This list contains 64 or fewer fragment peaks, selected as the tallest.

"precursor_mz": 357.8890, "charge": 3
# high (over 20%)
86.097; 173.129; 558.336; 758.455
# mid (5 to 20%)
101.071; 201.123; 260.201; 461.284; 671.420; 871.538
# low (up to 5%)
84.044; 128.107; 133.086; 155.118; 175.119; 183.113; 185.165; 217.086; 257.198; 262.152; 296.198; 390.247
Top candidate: TVISLPAKSR 99%
Mods: none
Chemical formula: C47H86N14O14
Calculated mass: 1070.6448 Da
Error: +0.4 ppm
Explained intensity: 90%
Cleavages seen: 8 of 9
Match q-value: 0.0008
Taxon: Homo sapiens
Order not shown by the fragments: T1-V2
Matched peaks:
| m/z | ion |
|---|---|
| 175.119 | y1 |
| 262.152 | y2 |
| 390.247 | y3 |
| 461.284 | y4 |
| 558.336 | y5 |
| 671.420 | y6 |
| 758.455 | y7 |
| 871.538 | y8 |
| 201.123 | b2 |
| 183.113 | b2-H2O |
| 296.198 | b3-H2O |
| 173.129 | a2 |
| 86.097 | imm. L/I |

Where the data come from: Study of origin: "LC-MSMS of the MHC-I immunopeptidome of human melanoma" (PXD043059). The sample under study is from Homo sapiens. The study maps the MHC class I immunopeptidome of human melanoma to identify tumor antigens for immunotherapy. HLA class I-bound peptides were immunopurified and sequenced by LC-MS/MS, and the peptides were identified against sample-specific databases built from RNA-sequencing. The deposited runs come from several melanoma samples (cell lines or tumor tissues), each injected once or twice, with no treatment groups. Experimental condition: extract: MHC class I immunoprecipitated peptides. No protease step here; the peptides were measured undigested. The experiment used orbitrap as its mass spectrometer.